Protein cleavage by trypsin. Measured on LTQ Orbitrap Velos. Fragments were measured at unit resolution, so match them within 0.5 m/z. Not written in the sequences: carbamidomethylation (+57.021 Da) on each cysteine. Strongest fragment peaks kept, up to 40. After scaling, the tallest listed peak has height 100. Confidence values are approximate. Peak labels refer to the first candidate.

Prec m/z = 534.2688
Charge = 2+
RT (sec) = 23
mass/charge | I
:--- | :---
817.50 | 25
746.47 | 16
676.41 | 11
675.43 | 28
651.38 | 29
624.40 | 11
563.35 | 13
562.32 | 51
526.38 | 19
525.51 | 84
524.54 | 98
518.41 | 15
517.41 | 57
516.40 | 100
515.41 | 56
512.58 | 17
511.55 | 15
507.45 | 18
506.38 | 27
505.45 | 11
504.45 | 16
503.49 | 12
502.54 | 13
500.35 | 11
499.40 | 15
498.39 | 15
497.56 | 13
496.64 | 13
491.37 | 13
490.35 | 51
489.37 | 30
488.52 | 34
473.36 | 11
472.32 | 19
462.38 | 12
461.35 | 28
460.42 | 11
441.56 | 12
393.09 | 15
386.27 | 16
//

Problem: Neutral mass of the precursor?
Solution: From (m/z − 1.00728) × 2 we get 1066.523 Da.

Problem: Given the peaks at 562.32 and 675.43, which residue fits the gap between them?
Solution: That is a gap of 113.11, so it matches leucine or isoleucine (L/I) (residue mass 113.08).

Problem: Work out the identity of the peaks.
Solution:
386.27 y4-H2O
393.09 b4
461.35 y5
462.38 y5 iso1
506.38 b5
562.32 y6
563.35 y6 iso1
675.43 y7
676.41 y7 iso1
746.47 y8
817.50 y9

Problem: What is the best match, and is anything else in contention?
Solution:
- YSAAITGAEGK | 0.99

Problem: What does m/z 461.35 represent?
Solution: m/z 461.35 is labelled y5, which refers to the last 5 residues (GAEGK), charge 1+.

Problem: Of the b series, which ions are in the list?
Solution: b4 and b5.

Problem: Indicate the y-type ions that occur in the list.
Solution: y5, y6, y7, y8 and y9.

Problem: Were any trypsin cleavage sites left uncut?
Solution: There are none.